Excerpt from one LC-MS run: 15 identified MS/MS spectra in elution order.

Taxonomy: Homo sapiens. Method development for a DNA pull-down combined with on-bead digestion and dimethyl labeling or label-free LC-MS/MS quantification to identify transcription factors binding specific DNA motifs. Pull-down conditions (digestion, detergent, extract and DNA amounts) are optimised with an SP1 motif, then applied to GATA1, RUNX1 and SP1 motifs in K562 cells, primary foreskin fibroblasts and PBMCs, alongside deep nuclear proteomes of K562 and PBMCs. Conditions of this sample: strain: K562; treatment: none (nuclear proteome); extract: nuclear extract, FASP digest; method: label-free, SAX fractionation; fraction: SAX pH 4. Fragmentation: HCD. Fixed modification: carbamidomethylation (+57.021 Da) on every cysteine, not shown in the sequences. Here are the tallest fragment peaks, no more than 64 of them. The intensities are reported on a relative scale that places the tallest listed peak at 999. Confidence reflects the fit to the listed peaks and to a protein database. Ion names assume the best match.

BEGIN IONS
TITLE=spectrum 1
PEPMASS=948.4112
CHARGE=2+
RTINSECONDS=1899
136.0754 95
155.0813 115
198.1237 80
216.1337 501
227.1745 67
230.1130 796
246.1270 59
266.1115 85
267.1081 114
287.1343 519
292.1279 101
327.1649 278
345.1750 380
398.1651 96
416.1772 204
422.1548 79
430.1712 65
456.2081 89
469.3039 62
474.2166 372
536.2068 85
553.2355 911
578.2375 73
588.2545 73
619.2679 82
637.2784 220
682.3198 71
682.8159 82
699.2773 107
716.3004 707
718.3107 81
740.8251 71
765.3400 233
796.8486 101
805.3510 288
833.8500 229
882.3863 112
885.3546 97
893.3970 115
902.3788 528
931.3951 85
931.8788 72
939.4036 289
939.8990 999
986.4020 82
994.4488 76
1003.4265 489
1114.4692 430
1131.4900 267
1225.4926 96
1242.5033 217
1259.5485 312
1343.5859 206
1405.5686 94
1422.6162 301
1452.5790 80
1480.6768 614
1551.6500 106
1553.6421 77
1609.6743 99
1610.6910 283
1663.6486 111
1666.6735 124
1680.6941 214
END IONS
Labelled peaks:
- prec-NH3++, 939.8990
- y5+, 553.2355
- y2+, 230.1130
- y6+, 716.3004
- y7+, 902.3788
- y3+, 287.1343
- b2+, 216.1337
- y8+, 1003.4265
- y9-NH3+, 1114.4692
- b3+, 345.1750
- b4+, 474.2166
- y10+, 1259.5485
- y11+, 1422.6162
- prec-H2O++, 939.4036
- b12++, 805.3510
- b3-H2O+, 327.1649
- y9+, 1131.4900
- b6+, 765.3400
- b13++, 833.8500
- b5+, 637.2784
- y10-NH3+, 1242.5033
- y13+, 1680.6941
- b10+, 1343.5859
- y4+, 416.1772
- internal GP, 155.0813
- b7+, 893.3970
- internal HE, 267.1081
- b14++, 882.3863
- y13-NH3+, 1663.6486
- y6-NH3+, 699.2773
- y12+, 1551.6500
- internal YQ, 292.1279
- b12+, 1609.6743
- y7-NH3+, 885.3546
- y4-H2O+, 398.1651
- immonium Y, 136.0754
- y11-NH3+, 1405.5686
- b4-H2O+, 456.2081
- y5-NH3+, 536.2068
- b5-H2O+, 619.2679
- y8-NH3+, 986.4020
- b2-H2O+, 198.1237
- internal EEY, 422.1548
- b8+, 994.4488
- internal TWYH, 588.2545
- b11++, 740.8251
- internal YHE, 430.1712
Candidates:
#1 SKEEYQQTWYHEGPN (confidence 99%)

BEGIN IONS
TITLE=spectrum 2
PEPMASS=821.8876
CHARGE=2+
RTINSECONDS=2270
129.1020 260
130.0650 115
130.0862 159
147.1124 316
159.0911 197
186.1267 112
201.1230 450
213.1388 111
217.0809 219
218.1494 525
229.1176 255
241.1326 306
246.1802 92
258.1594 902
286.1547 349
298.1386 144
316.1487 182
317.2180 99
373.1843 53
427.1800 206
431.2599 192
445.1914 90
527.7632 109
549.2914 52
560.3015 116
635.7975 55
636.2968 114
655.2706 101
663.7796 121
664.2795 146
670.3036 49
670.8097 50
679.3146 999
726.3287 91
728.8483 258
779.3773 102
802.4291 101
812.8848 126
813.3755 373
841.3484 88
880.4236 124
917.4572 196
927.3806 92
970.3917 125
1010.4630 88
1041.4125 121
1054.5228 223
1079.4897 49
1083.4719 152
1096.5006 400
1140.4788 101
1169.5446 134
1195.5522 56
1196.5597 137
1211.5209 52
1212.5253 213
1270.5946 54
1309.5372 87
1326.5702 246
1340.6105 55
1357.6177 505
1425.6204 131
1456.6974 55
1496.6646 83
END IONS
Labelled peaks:
- y12++, 679.3146
- a2+, 258.1594
- y2+, 218.1494
- y12+, 1357.6177
- y2-NH3+, 201.1230
- prec-NH3++, 813.3755
- b2+, 286.1547
- y1+, 147.1124
- y1-H2O+, 129.1020
- y13++, 728.8483
- b11+, 1326.5702
- y9+, 1054.5228
- internal TD, 217.0809
- b10+, 1212.5253
- immonium W, 159.0911
- y8+, 917.4572
- y4+, 431.2599
- y1-NH3+, 130.0862
- b9+, 1083.4719
- b11++ M+1, 664.2795
- y10+, 1169.5446
- b12+, 1425.6204
- prec-H2O++, 812.8848
- b8+, 970.3917
- b11++, 663.7796
- y5+, 560.3015
- y9++, 527.7632
- y7+, 802.4291
- b11-NH3++, 655.2706
- y3+, 317.2180
- b6+, 726.3287
- b7+, 841.3484
- b11-NH3+, 1309.5372
- b13+, 1496.6646
- y11++, 635.7975
- y13+, 1456.6974
- y12-NH3+, 1340.6105
- y11+, 1270.5946
- b3+, 373.1843
- y12-NH3++, 670.8097
- y12-H2O++, 670.3036
Candidates:
#1 WVSTDHDEIENVAK (confidence 99%)

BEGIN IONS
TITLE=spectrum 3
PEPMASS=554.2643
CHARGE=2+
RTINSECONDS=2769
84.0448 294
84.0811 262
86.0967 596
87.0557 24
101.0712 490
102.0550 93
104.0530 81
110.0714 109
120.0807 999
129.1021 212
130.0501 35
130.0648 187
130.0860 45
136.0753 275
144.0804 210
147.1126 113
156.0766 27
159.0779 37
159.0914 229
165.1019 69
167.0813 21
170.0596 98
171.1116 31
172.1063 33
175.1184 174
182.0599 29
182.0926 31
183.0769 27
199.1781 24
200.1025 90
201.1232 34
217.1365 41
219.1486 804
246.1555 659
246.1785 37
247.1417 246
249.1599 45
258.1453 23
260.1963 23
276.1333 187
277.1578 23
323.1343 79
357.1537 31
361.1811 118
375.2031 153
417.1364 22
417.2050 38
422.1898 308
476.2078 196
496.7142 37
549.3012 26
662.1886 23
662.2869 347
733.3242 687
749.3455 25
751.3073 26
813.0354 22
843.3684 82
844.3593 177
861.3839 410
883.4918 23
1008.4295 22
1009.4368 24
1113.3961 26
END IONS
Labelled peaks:
- immonium F, 120.0807
- a2+, 219.1486
- y6+, 733.3242
- y2+, 246.1555
- immonium Q, 101.0712
- y7+, 861.3839
- y5+, 662.2869
- y7-H2O++, 422.1898
- immonium Q-NH3, 84.0448
- b2+, 247.1417
- immonium W, 159.0914
- y4+, 476.2078
- internal FQ, 276.1333
- b7-H2O+, 844.3593
- y1+, 175.1184
- b3+, 375.2031
- y3+, 361.1811
- internal QA, 200.1025
- y7-H2O+, 843.3684
- y5-NH3++, 323.1343
- internal QA-CO, 172.1063
- internal WDD, 417.1364
Candidates:
#1 VFQAWDDAR (confidence 99%)

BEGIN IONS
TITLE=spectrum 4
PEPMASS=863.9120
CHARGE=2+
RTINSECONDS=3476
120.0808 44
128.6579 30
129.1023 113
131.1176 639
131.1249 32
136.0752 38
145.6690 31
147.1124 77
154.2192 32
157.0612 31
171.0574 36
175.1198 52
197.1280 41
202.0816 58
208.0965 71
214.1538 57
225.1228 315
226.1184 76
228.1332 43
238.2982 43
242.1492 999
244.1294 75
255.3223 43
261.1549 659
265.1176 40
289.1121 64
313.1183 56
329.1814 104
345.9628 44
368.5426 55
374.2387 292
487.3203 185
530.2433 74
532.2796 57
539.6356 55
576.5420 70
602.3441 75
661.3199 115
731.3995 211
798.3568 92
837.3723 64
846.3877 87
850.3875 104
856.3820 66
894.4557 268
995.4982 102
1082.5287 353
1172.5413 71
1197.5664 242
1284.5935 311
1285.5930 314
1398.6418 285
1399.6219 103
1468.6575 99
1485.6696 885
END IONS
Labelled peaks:
- b2+, 242.1492
- y13+, 1485.6696
- y2+, 261.1549
- y9+, 1082.5287
- b2-NH3+, 225.1228
- y11+ M+1, 1285.5930
- y11+, 1284.5935
- y3+, 374.2387
- y12+, 1398.6418
- y7+, 894.4557
- y10+, 1197.5664
- y6+, 731.3995
- y4+, 487.3203
- y1-H2O+, 129.1023
- b3+, 329.1814
- y8+, 995.4982
- y13-NH3+, 1468.6575
- y14-H2O++, 798.3568
- y1+, 147.1124
- y5+, 602.3441
- y2-NH3+, 244.1294
- internal SNS, 289.1121
- internal SN, 202.0816
- a2+, 214.1538
- internal IN, 228.1332
- internal TY, 265.1176
- immonium Y, 136.0752
Candidates:
#1 LQSNSDSTYEDLINK (confidence 99%)

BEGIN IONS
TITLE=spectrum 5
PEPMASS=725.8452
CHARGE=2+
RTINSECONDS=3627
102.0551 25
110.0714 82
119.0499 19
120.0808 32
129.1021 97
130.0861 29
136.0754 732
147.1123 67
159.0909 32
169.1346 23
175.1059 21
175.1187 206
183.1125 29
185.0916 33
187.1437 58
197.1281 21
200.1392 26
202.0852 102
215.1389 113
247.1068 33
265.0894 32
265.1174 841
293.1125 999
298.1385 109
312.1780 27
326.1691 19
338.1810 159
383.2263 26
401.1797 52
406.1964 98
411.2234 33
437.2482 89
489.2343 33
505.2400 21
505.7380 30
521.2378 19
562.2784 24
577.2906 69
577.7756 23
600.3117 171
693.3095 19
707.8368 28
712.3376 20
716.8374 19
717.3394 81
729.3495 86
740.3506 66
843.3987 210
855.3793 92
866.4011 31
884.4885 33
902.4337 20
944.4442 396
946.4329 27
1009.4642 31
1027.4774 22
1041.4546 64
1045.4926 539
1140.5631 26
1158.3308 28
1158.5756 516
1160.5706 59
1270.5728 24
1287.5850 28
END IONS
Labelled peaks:
- b2+, 293.1125
- a2+, 265.1174
- immonium Y, 136.0754
- y8+, 1045.4926
- y9+, 1158.5756
- y7+, 944.4442
- y6+, 843.3987
- y1+, 175.1187
- y4+, 600.3117
- y2+, 338.1810
- internal LT, 215.1389
- b3+, 406.1964
- y3+, 437.2482
- y5+, 729.3495
- internal LT-CO, 187.1437
- b4-H2O+, 489.2343
- y9-H2O+, 1140.5631
- immonium E, 102.0551
- y8-H2O+, 1027.4774
- internal LT-H2O, 197.1281
- prec-H2O++, 716.8374
Candidates:
#1 YELTTNEYVYR (confidence 99%)

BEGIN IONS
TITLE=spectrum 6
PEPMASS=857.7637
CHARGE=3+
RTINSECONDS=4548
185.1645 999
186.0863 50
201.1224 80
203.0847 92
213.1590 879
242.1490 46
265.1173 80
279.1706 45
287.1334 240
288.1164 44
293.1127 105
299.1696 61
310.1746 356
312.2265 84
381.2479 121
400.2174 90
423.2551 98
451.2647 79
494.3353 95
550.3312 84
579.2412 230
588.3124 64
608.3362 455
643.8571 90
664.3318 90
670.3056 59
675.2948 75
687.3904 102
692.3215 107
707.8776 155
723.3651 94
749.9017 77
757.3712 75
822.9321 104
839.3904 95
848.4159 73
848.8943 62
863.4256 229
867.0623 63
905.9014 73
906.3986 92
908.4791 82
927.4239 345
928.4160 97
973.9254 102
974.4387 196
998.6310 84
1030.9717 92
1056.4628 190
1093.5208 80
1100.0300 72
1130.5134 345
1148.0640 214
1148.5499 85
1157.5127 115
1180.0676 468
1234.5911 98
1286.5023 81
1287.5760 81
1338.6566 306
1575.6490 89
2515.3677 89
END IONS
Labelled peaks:
- a2+, 185.1645
- b2+, 213.1590
- y21++, 1180.0676
- y5+, 608.3362
- y2+, 310.1746
- y20++, 1130.5134
- y8+, 927.4239
- y8-CH4SO+, 863.4256
- y21-CH4SO++, 1148.0640
- y9+, 1056.4628
- b13++, 707.8776
- b4-H2O+, 381.2479
- y10+, 1157.5127
- b15++, 822.9321
- y17++, 973.9254
- y3+, 423.2551
- b5-H2O+, 494.3353
- y6+, 723.3651
- b3+, 312.2265
- b10++, 550.3312
- internal SI, 201.1224
- internal SIIH, 451.2647
- internal GQI, 299.1696
- internal GQ, 186.0863
- internal QI, 242.1490
- internal TGE, 288.1164
Candidates:
#1 LVVSIIHHVTGEETEGM[Oxidation]DGQIYK (confidence 99%)

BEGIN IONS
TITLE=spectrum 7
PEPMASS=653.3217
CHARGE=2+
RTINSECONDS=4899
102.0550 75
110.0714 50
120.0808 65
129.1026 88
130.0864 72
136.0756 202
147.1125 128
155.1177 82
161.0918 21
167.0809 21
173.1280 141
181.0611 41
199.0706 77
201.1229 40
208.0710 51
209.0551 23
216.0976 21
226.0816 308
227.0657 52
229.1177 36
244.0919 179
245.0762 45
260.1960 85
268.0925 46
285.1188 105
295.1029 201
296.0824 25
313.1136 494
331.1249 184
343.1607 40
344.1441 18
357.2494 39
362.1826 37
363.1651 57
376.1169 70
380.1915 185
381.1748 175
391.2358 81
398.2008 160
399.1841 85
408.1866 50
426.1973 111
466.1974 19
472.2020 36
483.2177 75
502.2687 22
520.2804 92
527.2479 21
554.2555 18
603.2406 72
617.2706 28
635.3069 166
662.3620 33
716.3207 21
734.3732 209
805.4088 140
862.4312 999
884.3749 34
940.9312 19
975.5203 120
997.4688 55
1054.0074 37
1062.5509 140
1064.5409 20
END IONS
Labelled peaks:
- y8+, 862.4312
- b3-H2O+, 313.1136
- b2-H2O+, 226.0816
- y6+, 734.3732
- b3+, 331.1249
- b2+, 244.0919
- y5+, 635.3069
- internal SI-CO, 173.1280
- y7+, 805.4088
- y10+, 1062.5509
- y1+, 147.1125
- y9+, 975.5203
- b4-H2O+, 426.1973
- y4+, 520.2804
- y1-H2O+, 129.1026
- y2+, 260.1960
- y3+, 391.2358
- b5-H2O+, 483.2177
- a1+, 102.0550
- y1-NH3+, 130.0864
- internal DEM, 376.1169
- b2-NH3+, 227.0657
- internal DE, 245.0762
- internal GAVD, 343.1607
- internal SI, 201.1229
- y4-H2O+, 502.2687
- a2+, 216.0976
- internal VDE, 344.1441
- b6-H2O+, 554.2555
Candidates:
#1 ENSIGAVDEMLK (confidence 99%)

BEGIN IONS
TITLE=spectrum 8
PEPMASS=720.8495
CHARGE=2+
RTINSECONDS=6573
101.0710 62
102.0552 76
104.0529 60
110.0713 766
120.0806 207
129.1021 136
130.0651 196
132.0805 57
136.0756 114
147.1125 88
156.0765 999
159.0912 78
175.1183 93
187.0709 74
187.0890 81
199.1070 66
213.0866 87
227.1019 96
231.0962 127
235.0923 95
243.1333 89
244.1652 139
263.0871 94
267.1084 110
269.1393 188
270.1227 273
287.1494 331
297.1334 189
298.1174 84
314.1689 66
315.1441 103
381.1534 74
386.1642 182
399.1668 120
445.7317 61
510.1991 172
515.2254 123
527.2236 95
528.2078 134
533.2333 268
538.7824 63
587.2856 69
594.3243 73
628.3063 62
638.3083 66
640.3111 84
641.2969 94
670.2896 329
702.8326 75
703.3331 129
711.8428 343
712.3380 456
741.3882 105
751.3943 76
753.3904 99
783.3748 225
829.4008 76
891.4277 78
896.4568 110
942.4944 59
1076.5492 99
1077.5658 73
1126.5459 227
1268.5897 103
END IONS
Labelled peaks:
- y1+, 156.0765
- immonium H, 110.0713
- prec-NH3++, 712.3380
- prec-H2O++, 711.8428
- a2+, 287.1494
- y5+, 670.2896
- y4+, 533.2333
- y9+, 1126.5459
- y6+, 783.3748
- immonium F, 120.0806
- b2-H2O+, 297.1334
- y3+, 386.1642
- b4-NH3+, 528.2078
- internal TE, 231.0962
- y4-H2O+, 515.2254
- b3-NH3+, 399.1668
- y7+, 896.4568
- y2-H2O+, 267.1084
- b10-NH3+, 1268.5897
- b2+, 315.1441
- b6-H2O+, 753.3904
- b4-H2O+, 527.2236
- internal EI, 243.1333
- internal TE-H2O, 213.0866
- b5-H2O+, 640.3111
- b2-NH3+, 298.1174
- b7-NH3+, 891.4277
- immonium W, 159.0912
- immonium E, 102.0552
- a1+, 101.0710
- b7-H2O++, 445.7317
Candidates:
#1 QWTEILHFTEH (confidence 99%)

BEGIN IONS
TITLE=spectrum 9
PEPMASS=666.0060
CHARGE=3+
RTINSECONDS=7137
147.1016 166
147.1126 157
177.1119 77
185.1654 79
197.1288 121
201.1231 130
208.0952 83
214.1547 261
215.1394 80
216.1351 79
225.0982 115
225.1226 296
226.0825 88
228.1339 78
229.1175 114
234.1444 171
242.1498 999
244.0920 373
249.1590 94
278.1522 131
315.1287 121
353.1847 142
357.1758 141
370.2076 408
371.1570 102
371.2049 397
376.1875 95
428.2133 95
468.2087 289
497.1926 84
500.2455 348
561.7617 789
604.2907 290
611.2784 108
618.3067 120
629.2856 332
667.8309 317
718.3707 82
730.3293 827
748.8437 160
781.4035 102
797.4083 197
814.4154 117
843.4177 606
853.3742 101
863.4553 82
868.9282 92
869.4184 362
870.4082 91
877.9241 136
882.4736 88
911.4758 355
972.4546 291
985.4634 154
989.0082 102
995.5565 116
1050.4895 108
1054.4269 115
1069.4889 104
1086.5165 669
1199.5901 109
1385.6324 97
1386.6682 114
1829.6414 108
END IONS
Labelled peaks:
- b2+, 242.1498
- y6+, 730.3293
- y9+, 1086.5165
- y7+, 843.4177
- b3+, 370.2076
- y3+, 371.2049
- internal QD, 244.0920
- y15-NH3++, 869.4184
- y4+, 500.2455
- y5+, 629.2856
- b2-NH3+, 225.1226
- y8+, 972.4546
- a2+, 214.1547
- b7+, 797.4083
- y2+, 234.1444
- y13-NH3++, 748.8437
- y1+, 147.1126
- b3-NH3+, 353.1847
- internal LQD, 357.1758
- y15++, 877.9241
- internal LT-H2O, 197.1288
- internal QDA, 315.1287
- internal HS, 225.0982
- y10+, 1199.5901
- y5-H2O+, 611.2784
- y9-NH3+, 1069.4889
- y12+, 1385.6324
- internal LQDA, 428.2133
- y15-H2O++, 868.9282
- internal LT, 215.1394
- y2-H2O+, 216.1351
- internal LN, 228.1339
Candidates:
#1 LQQLQDALNELTEEHSK (confidence 99%)

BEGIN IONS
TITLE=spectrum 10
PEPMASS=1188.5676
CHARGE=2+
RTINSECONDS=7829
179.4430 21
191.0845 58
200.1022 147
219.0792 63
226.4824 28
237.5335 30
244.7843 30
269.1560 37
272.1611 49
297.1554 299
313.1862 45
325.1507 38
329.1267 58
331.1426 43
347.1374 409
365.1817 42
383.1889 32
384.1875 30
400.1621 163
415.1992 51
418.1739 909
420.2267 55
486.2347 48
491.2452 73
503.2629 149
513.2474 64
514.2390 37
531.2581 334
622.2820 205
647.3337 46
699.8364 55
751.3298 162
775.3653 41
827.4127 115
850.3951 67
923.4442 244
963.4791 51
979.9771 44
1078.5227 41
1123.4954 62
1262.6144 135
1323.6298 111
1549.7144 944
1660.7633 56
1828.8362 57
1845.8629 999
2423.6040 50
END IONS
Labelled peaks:
- y17+, 1845.8629
- y14+, 1549.7144
- b4+, 418.1739
- b3+, 347.1374
- b5+, 531.2581
- internal PAQ, 297.1554
- y17++, 923.4442
- y6+, 622.2820
- b4-H2O+, 400.1621
- y7+, 751.3298
- a5+, 503.2629
- internal QA, 200.1022
- b8+, 827.4127
- y12+, 1323.6298
- y5+, 491.2452
- y8+, 850.3951
- b5-H2O+, 513.2474
- b2+, 219.0792
- y10+, 1123.4954
- b3-H2O+, 329.1267
- a2+, 191.0845
- y17-NH3+, 1828.8362
- y15-NH3+, 1660.7633
- y9+, 963.4791
- internal QAL, 313.1862
- y18++, 979.9771
- internal MQA, 331.1426
- y14++, 775.3653
- b5-NH3+, 514.2390
Candidates:
#1 SMQALPAQPESLCIVEMGGTEK (confidence 99%)

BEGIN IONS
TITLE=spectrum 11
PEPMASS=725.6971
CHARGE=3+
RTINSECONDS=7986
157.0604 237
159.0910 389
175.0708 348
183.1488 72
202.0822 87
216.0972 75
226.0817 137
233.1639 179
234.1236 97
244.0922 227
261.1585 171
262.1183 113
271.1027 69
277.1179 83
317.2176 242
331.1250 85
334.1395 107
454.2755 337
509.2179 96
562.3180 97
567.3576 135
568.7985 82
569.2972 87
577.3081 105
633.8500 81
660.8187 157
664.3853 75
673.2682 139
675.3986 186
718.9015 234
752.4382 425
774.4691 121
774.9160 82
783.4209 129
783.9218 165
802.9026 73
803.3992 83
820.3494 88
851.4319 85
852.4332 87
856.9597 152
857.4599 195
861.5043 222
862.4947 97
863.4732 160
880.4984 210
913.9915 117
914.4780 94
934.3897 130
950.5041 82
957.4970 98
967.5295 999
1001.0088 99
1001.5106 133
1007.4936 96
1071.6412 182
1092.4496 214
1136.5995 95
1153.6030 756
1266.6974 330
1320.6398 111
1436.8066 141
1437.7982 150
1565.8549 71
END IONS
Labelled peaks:
- y9+, 967.5295
- y10+, 1153.6030
- y7+, 752.4382
- immonium W, 159.0910
- b2+, 175.0708
- y4+, 454.2755
- y11+, 1266.6974
- y3+, 317.2176
- b2-H2O+, 157.0604
- y13++, 718.9015
- b3-H2O+, 244.0922
- y8+, 880.4984
- y15++ M+1, 857.4599
- y14++ M+1, 783.9218
- y8-NH3+, 863.4732
- y15++, 856.9597
- y13+ M+1, 1437.7982
- y13+, 1436.8066
- y5+, 567.3576
- y18++ M+1, 1001.5106
- y14++, 783.4209
- internal NF, 262.1183
- internal FEG, 334.1395
- y10++, 577.3081
- y18++, 1001.0088
- y17++, 957.4970
- internal NF-CO, 234.1236
- internal SN, 202.0822
- y10-NH3++ M+1, 569.2972
- b4-H2O+, 331.1250
- internal FE, 277.1179
- y9-NH3+, 950.5041
- y10-NH3++, 568.7985
- y14-NH3++, 774.9160
- y11++, 633.8500
- internal SQ, 216.0972
- y14+, 1565.8549
Candidates:
#1 SSSSNFEGLLWSQGQLHGLK (confidence 99%)

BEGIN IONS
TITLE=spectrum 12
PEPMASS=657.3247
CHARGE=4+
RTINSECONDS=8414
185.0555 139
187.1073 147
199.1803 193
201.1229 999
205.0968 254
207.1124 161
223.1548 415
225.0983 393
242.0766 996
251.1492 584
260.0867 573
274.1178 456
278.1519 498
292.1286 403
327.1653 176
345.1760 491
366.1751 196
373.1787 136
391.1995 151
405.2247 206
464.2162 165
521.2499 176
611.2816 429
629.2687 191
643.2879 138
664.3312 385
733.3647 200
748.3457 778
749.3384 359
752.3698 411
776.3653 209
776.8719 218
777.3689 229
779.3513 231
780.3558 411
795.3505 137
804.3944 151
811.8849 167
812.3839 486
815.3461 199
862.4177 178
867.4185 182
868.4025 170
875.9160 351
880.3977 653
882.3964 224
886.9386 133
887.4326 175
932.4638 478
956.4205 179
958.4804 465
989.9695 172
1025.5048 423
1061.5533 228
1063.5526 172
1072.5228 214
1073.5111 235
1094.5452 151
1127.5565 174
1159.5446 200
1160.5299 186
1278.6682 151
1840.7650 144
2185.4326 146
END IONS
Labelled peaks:
- b3-H2O+, 242.0766
- y6+, 748.3457
- b3+, 260.0867
- y2+, 278.1519
- a4+, 345.1760
- y16++, 932.4638
- y8+, 958.4804
- internal GFS-H2O, 274.1178
- y5+, 611.2816
- y18++, 1025.5048
- internal GFS, 292.1286
- y15++, 875.9160
- b20-NH3++, 1073.5111
- y13++ M+2, 777.3689
- y13++ M+1, 776.8719
- y9+, 1072.5228
- y13++, 776.3653
- y15-NH3++, 867.4185
- y20++, 1127.5565
- y14++, 811.8849
- y4+, 464.2162
- internal GFSV, 391.1995
- b4+, 373.1787
Candidates:
#1 GSDIGFSVIQAHDVQNPLHFGEMK (confidence 99%)

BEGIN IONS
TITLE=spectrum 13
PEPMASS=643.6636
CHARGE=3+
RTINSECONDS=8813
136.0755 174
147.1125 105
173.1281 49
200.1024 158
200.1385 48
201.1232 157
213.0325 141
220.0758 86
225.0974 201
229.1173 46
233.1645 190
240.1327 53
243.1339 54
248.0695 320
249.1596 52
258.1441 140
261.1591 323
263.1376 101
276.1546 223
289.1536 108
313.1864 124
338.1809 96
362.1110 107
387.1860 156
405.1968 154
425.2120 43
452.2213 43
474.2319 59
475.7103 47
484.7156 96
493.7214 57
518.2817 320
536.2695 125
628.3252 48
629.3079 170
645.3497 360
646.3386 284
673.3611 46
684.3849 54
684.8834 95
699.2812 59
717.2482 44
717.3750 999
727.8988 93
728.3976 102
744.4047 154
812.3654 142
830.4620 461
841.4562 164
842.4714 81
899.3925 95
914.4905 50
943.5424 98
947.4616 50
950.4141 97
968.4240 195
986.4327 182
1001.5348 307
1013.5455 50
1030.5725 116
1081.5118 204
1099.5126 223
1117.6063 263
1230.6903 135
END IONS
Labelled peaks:
- y6+, 717.3750
- y7+, 830.4620
- y4+, 518.2817
- b2+, 248.0695
- y5+, 646.3386
- y10+, 1117.6063
- b10+, 1099.5126
- y2+, 276.1546
- b10-H2O+, 1081.5118
- internal SH, 225.0974
- b9-H2O+, 968.4240
- b9+, 986.4327
- y5-NH3+, 629.3079
- y15++, 841.4562
- internal AQ, 200.1024
- internal IS, 201.1232
- y3-H2O+, 387.1860
- y3+, 405.1968
- b7+, 812.3654
- y2-H2O+, 258.1441
- y11+, 1230.6903
- internal IAQ, 313.1864
- y9+, 1030.5725
- b3+, 362.1110
- y1+, 147.1125
- y13++ M+1, 728.3976
- y8+, 943.5424
- internal ISH, 338.1809
- b9-H2O++, 484.7156
- b8+, 899.3925
- y13++, 727.8988
- a2+, 220.0758
- b6+, 699.2812
- b9++, 493.7214
- y12++, 684.3849
- internal LE, 243.1339
- y9-NH3+, 1013.5455
- internal IS-CO, 173.1281
- y5-H2O+, 628.3252
- internal NISH, 452.2213
- internal SHLS, 425.2120
Candidates:
#1 SCNISHLSSLIAQLEEK (confidence 99%)

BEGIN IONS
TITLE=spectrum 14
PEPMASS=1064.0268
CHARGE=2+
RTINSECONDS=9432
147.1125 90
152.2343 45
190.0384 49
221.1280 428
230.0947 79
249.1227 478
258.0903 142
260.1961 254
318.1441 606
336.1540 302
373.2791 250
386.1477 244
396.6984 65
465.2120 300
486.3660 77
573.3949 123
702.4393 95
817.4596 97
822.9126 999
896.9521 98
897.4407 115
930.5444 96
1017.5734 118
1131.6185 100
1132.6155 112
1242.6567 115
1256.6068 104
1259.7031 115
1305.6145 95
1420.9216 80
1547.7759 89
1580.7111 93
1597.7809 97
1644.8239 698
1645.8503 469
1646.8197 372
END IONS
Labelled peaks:
- y14++, 822.9126
- y14+, 1644.8239
- b3-H2O+, 318.1441
- b2+, 249.1227
- a2+, 221.1280
- b3+, 336.1540
- b4-H2O+, 465.2120
- y2+, 260.1961
- y3+, 373.2791
- internal PCQ, 386.1477
- internal PC, 258.0903
- y5+, 573.3949
- y9+, 1017.5734
- y11-NH3+, 1242.6567
- y10+ M+1, 1132.6155
- y10+, 1131.6185
- y7+, 817.4596
- y8+, 930.5444
- y6+, 702.4393
- y1+, 147.1125
- y13+, 1547.7759
- internal PC-CO, 230.0947
- y4+, 486.3660
Candidates:
#1 TFSFPCQQNSLDESILLK (confidence 99%)

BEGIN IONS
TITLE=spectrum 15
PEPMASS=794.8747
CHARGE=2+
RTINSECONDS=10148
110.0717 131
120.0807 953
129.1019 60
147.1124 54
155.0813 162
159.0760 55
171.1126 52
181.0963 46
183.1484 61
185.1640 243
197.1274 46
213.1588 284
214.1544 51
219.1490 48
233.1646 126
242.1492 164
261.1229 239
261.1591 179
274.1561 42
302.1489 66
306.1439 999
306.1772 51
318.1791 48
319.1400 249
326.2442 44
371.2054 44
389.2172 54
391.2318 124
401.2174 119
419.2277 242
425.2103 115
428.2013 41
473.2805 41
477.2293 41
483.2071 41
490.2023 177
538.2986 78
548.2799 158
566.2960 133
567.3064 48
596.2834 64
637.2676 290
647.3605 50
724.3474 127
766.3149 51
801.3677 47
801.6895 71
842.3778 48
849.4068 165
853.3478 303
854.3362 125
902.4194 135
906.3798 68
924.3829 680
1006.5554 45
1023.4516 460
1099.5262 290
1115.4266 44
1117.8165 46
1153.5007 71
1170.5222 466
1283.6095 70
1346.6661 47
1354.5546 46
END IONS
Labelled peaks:
- b3+, 306.1439
- immonium F, 120.0807
- y8+, 924.3829
- y10+, 1170.5222
- y9+, 1023.4516
- y7+, 853.3478
- y5+, 637.2676
- y2+, 319.1400
- b4+, 419.2277
- internal FL, 261.1591
- y4+, 490.2023
- b5-H2O+, 548.2799
- b5+, 566.2960
- immonium H, 110.0717
- internal FL-CO, 233.1646
- a4+, 391.2318
- b4-H2O+, 401.2174
- a5+, 538.2986
- y10-NH3+, 1153.5007
- y11+, 1283.6095
- y8-H2O+, 906.3798
- b2+, 159.0760
- internal VA, 171.1126
- y6+, 766.3149
- b6-H2O+, 647.3605
- internal GFL, 318.1791
Candidates:
#1 TGFLFVASEFGNHY (confidence 99%)